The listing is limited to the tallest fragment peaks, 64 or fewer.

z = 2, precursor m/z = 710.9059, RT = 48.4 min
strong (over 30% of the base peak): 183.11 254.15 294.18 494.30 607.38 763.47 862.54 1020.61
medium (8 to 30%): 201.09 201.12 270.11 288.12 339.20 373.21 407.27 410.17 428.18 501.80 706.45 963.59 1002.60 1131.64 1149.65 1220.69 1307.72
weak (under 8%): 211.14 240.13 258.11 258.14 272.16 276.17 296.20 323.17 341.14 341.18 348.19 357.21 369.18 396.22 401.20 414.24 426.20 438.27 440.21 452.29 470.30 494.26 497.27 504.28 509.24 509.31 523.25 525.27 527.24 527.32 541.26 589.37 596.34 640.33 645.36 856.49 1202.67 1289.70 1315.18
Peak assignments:
183.11,b2-18
201.09,internal AE
201.12,b2
240.13,internal GTV-18
254.15,b3-18
258.11,internal AEG
258.14,internal GTV
270.11,internal SAE-18
272.16,b3
276.17,y2-18
288.12,internal SAE
294.18,y2
348.19,internal SLF
357.21,internal TVGV
373.21,a4
401.20,b4
407.27,y3
440.21,b5-18
494.30,y4
501.80,y10-18^2
541.26,b6-18
589.37,y5-18
607.38,y5
640.33,b7-18
645.36,y13-18^2
706.45,y6
763.47,y7
862.54,y8
963.59,y9
1002.60,y10-18
1020.61,y10
1131.64,y11-18
1149.65,y11
1202.67,y12-18
1220.69,y12
1289.70,y13-18
1307.72,y13
Candidate: LSAEGTVGVISLFK (near certain, 99%)
PTMs: none; Chemical formula: C65H109N15O20; Theoretical neutral mass: 1419.7973 Da; Explained intensity: 83%; Bond coverage: 12 of 13; Source protein: Chaperone protein HtpG (htpG, Q8KE61); Taxon: Chlorobaculum tepidum; Measured neutral mass: 1419.797 Da

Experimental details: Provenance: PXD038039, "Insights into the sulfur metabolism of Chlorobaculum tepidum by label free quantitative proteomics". The analysed material came from Chlorobaculum tepidum TLS. Sample details: material: extracellular sulfur globules; time: 40 hours post incubation. Enzyme used for proteolysis: trypsin. Acquired with HCD fragmentation.